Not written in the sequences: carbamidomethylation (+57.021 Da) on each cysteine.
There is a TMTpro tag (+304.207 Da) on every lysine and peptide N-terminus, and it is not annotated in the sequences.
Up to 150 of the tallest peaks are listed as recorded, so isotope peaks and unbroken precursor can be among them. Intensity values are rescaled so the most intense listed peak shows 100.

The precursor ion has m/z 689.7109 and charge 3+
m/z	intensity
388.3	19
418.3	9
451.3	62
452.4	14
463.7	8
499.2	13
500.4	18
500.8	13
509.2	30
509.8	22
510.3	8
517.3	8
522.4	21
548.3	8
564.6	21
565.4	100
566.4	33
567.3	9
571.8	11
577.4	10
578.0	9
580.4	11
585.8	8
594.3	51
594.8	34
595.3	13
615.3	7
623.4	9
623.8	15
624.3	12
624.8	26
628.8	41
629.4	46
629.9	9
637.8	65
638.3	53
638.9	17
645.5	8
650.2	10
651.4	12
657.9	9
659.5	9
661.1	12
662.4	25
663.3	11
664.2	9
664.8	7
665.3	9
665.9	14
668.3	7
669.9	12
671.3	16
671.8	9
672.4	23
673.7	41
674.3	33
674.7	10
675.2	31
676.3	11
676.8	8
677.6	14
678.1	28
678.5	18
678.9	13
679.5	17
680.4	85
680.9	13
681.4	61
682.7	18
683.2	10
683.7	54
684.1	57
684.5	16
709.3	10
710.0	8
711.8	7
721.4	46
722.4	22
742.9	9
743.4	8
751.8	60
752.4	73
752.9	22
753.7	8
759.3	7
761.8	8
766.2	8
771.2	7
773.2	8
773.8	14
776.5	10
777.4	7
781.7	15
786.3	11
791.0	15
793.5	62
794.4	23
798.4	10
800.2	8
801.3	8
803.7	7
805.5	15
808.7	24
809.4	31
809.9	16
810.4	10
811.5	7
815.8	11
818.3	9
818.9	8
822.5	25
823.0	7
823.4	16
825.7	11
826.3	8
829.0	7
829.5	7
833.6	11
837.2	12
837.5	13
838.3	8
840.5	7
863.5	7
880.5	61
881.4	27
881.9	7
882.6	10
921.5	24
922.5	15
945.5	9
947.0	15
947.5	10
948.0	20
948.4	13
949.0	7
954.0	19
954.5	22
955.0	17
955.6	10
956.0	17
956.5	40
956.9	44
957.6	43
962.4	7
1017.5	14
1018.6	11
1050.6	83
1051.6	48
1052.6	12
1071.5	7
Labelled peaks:
* 451.3 = y1
* 565.4 = y2
* 680.4 = y3
* 793.5 = y4
* 880.5 = y5
* 1017.5 = y6
* 509.2 = y6^2
* 623.4 = y8^2
* 673.7 = y9^2
* 825.7 = y12^2
* 418.3 = b1
* 721.4 = b4
* 822.5 = b5
* 921.5 = b6
* 1050.6 = b7
* 594.3 = b8^2
* 637.8 = b9^2
* 752.4 = b11^2
* 776.5 = y4-NH3
* 683.7 = prec-H2O^3
* 452.4 = y1 iso1
* 566.4 = y2 iso1
* 722.4 = b4 iso1
* 794.4 = y4 iso1
* 881.4 = y5 iso1
* 922.5 = b6 iso1
* 1018.6 = y6 iso1
* 1051.6 = b7 iso1
Best hit: LSTDTVEHSLDNK, confident, 99%
Modified residues: only the fixed ones | Theoretical neutral mass: 2066.1141 Da | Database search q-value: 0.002 | Source protein: Caspase-2 (CASP2, P42575) | Residues whose order the peaks leave open: S2-D4

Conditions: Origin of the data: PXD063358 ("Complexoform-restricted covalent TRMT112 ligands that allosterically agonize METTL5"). Sample: Homo sapiens. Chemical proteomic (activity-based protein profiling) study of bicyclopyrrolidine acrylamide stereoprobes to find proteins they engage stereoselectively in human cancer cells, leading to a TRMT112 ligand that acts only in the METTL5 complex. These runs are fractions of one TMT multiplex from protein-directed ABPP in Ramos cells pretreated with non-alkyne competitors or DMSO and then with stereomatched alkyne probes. Peptides were produced with trypsin as the protease. Fragmentation type: CID. The fragment scans are low resolution (about ±0.5 m/z).